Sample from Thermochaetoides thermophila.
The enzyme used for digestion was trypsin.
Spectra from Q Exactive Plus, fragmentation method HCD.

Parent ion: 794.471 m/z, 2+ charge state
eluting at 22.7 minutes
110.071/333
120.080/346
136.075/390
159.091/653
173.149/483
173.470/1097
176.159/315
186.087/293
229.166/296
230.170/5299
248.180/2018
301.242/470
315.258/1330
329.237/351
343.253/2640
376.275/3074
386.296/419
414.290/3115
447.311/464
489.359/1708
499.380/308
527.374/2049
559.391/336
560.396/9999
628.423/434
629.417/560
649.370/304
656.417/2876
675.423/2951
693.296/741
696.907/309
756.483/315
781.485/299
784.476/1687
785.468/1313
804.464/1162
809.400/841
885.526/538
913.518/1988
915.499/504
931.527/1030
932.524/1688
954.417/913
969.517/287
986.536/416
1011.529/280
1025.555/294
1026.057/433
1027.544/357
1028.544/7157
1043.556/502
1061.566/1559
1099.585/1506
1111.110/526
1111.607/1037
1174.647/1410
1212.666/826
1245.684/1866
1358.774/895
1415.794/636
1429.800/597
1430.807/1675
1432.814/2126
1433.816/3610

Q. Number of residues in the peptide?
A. Its length is 10 residues.

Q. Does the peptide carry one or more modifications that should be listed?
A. Yes (a TMT 6/10/11-plex tag on the N-terminus, deamidation on N7 and a TMT 6/10/11-plex tag on K10).

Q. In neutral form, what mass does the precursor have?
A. 1586.927 Da, the result of (m/z minus 1.00728) times 2.

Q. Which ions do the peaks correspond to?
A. 230.170 is tag ion, 315.258 is a(1), 343.253 is b(1), 376.275 is y(1), 386.296 is a(2), 414.290 is b(2), 489.359 is y(2), 499.380 is a(3), 527.374 is b(3), 560.396 is y(3), 628.423 is a(4), 656.417 is b(4), 675.423 is y(4), 756.483 is a(5), 784.476 is b(5), 785.468 is p-H2O++, 804.464 is y(5), 885.526 is a(6), 913.518 is b(6), 915.499 is y(6)-NH3, 932.524 is y(6), 1028.544 is b(7), 1043.556 is y(7)-H2O, 1061.566 is y(7), 1099.585 is b(8), 1174.647 is y(8), 1212.666 is b(9), 1245.684 is y(9)

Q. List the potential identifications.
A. (tmt)-LALEQEN(deam)ALK(tmt)
Probability: 0.99

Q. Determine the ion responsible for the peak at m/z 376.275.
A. Peak at m/z 376.275, assigned y(1): the last residue (K), charge 1+.